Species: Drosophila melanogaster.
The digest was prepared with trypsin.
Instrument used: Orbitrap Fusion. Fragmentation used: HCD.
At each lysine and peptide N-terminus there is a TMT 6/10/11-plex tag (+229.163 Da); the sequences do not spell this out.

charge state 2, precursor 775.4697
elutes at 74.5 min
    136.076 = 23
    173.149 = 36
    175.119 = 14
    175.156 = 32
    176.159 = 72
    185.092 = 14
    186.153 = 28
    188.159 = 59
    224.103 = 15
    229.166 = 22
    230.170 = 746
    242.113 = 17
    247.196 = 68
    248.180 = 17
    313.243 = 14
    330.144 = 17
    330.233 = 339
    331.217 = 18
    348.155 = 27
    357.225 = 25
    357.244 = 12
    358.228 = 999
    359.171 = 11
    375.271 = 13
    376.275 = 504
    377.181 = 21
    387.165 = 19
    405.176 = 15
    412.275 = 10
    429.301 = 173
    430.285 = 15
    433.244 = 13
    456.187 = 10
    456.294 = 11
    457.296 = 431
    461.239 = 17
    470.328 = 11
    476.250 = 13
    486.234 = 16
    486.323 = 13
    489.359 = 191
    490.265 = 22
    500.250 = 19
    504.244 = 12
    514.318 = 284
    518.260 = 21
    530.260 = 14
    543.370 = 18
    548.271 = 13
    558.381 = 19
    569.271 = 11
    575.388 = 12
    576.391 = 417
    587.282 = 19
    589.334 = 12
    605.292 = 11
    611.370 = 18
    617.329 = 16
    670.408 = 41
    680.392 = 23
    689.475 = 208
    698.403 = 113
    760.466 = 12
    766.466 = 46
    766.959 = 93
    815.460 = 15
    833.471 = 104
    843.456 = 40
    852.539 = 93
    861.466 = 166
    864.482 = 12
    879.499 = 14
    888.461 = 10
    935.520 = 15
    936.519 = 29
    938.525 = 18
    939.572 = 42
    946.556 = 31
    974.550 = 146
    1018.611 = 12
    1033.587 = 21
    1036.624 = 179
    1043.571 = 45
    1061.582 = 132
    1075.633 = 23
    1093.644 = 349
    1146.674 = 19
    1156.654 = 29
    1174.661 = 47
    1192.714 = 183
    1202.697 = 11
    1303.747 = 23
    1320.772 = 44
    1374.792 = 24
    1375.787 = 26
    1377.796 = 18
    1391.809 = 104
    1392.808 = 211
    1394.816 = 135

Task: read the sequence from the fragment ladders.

From precursor m/z 775.4697 and charge 2+, the neutral mass comes to 1548.925 Da.

y-ion ladder, read starting at the C-terminus, from H2O plus a proton (19.018):
y1 376.275: +357.257 = K(+229.16)
y2 489.359: +113.084 = L/I
y3 576.391: +87.032 = S
y4 689.475: +113.084 = L/I
y5 852.539: +163.064 = Y
y6 939.572: +87.033 = S
y7 1036.624: +97.052 = P
y8 1093.644: +57.020 = G
y9 1192.714: +99.070 = V
Subtract the last y ion from the whole peptide (MH+): 357.22 = Q with the terminal +229.16

b ladder, read from the N-terminal end, beginning with a proton (1.007):
b1 358.228: +357.221 = Q with the terminal +229.16
b2 457.296: +99.068 = V
b3 514.318: +57.022 = G
b4 611.370: +97.052 = P
b5 698.403: +87.033 = S
b6 861.466: +163.063 = Y
b7 974.550: +113.084 = L/I
b8 1061.582: +87.032 = S
b9 1174.661: +113.079 = L/I
Last b ion to whole peptide (MH+, less water): 357.26 = K(+229.16)

The matching peptide is QVGPSYLSIK; 1548.928 Da is its calculated mass. The steps do not tell L from I, so the letters chosen there are not shown by the ladders.

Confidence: very strong
Peak annotations: 136.076 (Imm-Y); 185.092 (int(PS)); 224.103 (int(GPS-H2O)); 230.170 (intact tag); 242.113 (int(GPS)); 330.144 (int(PSY-H2O)); 330.233 (a1); 348.155 (int(PSY)); 358.228 (b1); 376.275 (y1); 405.176 (int(GPSY)); 429.301 (a2); 457.296 (b2); 461.239 (int(PSYL)); 486.323 (a3); 489.359 (y2); 514.318 (b3); 548.271 (int(PSYLS)); 558.381 (y3-H2O); 576.391 (y3); 611.370 (b4); 670.408 (a5); 680.392 (b5-H2O); 689.475 (y4); 698.403 (b5); 766.466 (p-H2O^2); 766.959 (p-NH3^2); 833.471 (a6); 843.456 (b6-H2O); 852.539 (y5); 861.466 (b6); 939.572 (y6); 946.556 (a7); 974.550 (b7); 1018.611 (y7-H2O); 1033.587 (a8); 1036.624 (y7); 1043.571 (b8-H2O); 1061.582 (b8); 1075.633 (y8-H2O); 1093.644 (y8); 1146.674 (a9); 1156.654 (b9-H2O); 1174.661 (b9); 1192.714 (y9)